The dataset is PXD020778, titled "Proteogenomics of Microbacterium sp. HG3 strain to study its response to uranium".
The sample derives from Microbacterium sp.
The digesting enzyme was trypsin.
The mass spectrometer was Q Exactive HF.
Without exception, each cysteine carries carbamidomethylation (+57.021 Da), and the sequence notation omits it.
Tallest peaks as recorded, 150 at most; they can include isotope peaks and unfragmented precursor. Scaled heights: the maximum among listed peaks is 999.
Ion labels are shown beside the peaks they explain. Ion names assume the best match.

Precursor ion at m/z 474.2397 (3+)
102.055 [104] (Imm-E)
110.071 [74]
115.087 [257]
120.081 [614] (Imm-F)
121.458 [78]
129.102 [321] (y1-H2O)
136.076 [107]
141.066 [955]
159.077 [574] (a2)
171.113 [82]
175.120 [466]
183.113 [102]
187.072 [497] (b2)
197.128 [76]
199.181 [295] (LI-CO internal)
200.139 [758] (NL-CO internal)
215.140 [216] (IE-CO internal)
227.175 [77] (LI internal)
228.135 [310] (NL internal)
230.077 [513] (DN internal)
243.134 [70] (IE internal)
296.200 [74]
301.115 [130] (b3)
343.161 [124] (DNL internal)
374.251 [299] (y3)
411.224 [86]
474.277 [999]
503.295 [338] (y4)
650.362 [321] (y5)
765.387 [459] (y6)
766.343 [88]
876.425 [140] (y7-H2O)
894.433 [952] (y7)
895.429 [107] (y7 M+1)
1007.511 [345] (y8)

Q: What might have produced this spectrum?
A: ADNLIEDFEARK
Probability: 0.99

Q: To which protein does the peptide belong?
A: Glycine--tRNA ligase (glyQS, A0A2T7WX27, Microbacterium testaceum), residues 101 to 112; it is shared, with other genes numbering 1.